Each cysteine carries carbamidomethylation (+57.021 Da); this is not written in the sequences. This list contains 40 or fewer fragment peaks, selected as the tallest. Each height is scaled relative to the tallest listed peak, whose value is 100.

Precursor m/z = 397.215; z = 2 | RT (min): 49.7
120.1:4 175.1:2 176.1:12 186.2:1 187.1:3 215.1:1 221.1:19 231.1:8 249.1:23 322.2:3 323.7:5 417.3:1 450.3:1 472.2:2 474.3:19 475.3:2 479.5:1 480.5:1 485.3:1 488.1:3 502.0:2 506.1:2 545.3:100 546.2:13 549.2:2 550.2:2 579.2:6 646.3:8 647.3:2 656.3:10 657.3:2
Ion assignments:
y_1 +R	175.1
y_4 +GEI	474.3
y_5 +A	545.3
y_6 +T	646.3
y_6(2+)	323.7
b_2 +FT	249.1
b_5 +AGE	506.1
b_2-H2O	231.1
b_5-H2O	488.1
a_2	221.1
y_4 M+1	475.3
y_5 M+1	546.2
y_6 M+1	647.3
First choice: FTAGEIR
Reliability: confident, 99%
Other possibilities: none found
PTMs: none
Molecular formula: C35H56N10O11
Theoretical neutral mass: 792.4130 Da
Share of listed intensity explained: 79%
Cleavages seen: 5 of 6
Source protein: BMP family ABC transporter substrate-binding protein (B9G79_16100, A0A1Z3NBX7)
Protein positions: 271-277
Neutral mass: 792.415 Da

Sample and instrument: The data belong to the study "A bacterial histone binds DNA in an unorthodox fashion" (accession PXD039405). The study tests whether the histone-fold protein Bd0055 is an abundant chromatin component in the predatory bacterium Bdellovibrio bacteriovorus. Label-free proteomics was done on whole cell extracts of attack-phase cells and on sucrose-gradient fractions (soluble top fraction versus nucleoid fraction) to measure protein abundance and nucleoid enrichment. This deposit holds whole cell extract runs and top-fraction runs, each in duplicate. Conditions of this sample: organism: Bdellovibrio bacteriovorus; material: cells; extract: sucrose gradient top fraction (soluble cytosolic proteins); method: LTQ Orbitrap Velos, CID, 120 min stepped gradient. Digestion enzyme: trypsin. Fragmentation method: CID. Fragment tolerance: 0.5 m/z.